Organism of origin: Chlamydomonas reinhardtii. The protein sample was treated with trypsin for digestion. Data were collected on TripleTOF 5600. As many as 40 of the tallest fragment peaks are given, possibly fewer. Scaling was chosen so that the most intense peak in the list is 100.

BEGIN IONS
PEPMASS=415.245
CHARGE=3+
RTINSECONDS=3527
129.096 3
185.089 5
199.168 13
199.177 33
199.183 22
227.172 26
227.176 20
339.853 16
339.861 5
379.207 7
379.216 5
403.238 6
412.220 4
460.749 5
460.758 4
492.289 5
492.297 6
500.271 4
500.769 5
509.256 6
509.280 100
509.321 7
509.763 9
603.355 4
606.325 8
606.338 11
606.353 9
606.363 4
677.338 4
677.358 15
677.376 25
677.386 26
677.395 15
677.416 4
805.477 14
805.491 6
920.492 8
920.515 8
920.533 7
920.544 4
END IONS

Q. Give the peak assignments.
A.
m/z 509.280: y9++
m/z 677.376: y6
m/z 199.183: a2
m/z 227.176: b2
m/z 339.853: y9+++
m/z 805.477: y7
m/z 606.338: y5
m/z 920.492: y8
m/z 379.207: y3
m/z 403.238: y7++
m/z 460.749: y8++
m/z 492.289: y4
m/z 500.769: y9-NH3++
m/z 412.220: int PDKA
m/z 500.271: y9-H2O++

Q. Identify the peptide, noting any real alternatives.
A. LIPDKANLGFR (high, 99%)